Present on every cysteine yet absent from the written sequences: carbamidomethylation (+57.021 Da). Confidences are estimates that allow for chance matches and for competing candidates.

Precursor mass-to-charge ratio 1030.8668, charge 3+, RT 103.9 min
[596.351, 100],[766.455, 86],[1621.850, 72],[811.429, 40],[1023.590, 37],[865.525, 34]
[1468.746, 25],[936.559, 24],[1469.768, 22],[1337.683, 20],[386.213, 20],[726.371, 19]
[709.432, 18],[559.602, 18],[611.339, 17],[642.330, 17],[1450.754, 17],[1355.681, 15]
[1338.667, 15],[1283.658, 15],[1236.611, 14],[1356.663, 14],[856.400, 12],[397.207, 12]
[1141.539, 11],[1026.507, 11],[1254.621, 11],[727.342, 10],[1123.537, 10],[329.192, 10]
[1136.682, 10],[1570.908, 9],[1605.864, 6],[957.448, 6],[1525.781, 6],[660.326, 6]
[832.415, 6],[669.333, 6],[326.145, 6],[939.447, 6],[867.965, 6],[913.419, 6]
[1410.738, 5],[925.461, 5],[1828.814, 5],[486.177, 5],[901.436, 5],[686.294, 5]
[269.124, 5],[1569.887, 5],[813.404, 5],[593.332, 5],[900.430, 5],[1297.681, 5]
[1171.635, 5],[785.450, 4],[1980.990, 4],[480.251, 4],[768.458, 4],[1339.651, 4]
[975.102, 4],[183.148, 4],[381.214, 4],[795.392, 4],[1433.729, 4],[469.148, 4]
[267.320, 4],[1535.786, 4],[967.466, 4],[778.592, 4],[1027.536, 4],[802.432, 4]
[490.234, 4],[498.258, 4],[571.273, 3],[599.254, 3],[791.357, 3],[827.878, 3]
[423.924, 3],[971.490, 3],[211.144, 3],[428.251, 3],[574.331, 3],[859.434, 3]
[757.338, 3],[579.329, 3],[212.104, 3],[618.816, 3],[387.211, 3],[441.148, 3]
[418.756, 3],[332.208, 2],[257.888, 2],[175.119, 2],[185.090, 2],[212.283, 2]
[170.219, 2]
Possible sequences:
1. PLADTIDSSGPSLTLPNGGCLSAVGLPLGPGR as its M+1 isotope - 90%
Protein: Histone-lysine N-methyltransferase EHMT2 (EHMT2, Q96KQ7)
Location: 598-629
Order taken from the database: P1-L2, A3-D4, P11-S12, P16-N17, G18-C20, P27-L28, P30-G31
Matched peaks: {"175.119": "y1", "183.148": "a2", "185.090": "internal PS", "211.144": "b2", "212.104": "internal PN", "269.124": "internal PNG", "326.145": "internal PNGG", "329.192": "y3", "386.213": "y4", "397.207": "b4", "480.251": "b5-H2O", "486.177": "internal PNGGC", "498.258": "b5", "579.329": "y6-NH3", "593.332": "b6-H2O", "596.351": "y6", "611.339": "b6", "709.432": "y7", "726.371": "b7", "766.455": "y8", "795.392": "b8-H2O", "802.432": "y17-H2O(2+)", "811.429": "y17(2+)", "813.404": "b8", "865.525": "y9", "867.965": "y18(2+)", "900.430": "b9", "901.436": "b9 13C", "936.559": "y10", "939.447": "b10-H2O", "957.448": "b10", "1023.590": "y11", "1123.537": "b12-H2O", "1136.682": "y12", "1141.539": "b12", "1236.611": "b13-H2O", "1254.621": "b13", "1338.667": "y28-NH3(2+)", "1355.681": "b14", "1410.738": "y15", "1450.754": "b15-H2O", "1468.746": "b15", "1621.850": "y17"}

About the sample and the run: Source species: Homo sapiens. Experimental condition: strain: NB4; material: cells; medium: RPMI-1640; method: label-free nanoLC-MS/MS, Q Exactive, Top10 HCD. Fragmentation used: HCD.